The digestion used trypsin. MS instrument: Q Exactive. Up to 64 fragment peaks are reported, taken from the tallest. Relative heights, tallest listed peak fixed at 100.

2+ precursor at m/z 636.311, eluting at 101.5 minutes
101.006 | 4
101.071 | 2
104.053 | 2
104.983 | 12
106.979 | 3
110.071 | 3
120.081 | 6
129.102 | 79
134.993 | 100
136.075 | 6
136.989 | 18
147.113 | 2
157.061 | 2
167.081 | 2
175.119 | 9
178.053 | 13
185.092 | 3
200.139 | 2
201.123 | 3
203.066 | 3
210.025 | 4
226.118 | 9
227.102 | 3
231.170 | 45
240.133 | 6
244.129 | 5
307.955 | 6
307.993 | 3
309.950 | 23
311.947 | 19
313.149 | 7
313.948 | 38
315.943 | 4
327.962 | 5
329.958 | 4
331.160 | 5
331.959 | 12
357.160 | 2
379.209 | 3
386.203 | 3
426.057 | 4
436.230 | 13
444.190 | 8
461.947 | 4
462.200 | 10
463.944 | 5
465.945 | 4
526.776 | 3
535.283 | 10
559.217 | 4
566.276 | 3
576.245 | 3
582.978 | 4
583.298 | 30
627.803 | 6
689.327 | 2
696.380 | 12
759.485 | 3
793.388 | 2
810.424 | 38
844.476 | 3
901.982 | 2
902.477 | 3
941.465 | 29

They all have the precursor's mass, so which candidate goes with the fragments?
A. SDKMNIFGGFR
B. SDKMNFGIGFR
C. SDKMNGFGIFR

Choice A (SDKMNIFGGFR). Compare the matched b and y ions: 13 for A, 10 for B and 9 for C.

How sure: very strong
Annotation: 104.053: immonium M, 120.081: immonium F, 175.119: y1, 203.066: b2, 313.149: b3-H2O, 331.160: b3, 379.209: y3, 436.230: y4, 444.190: b4-H2O, 462.200: b4, 526.776: y9-NH3^2+, 535.283: y9^2+, 559.217: b5-NH3, 566.276: y5-NH3, 576.245: b5, 583.298: y5, 627.803: precursor-NH3^2+, 689.327: b6, 696.380: y6, 810.424: y7, 941.465: y8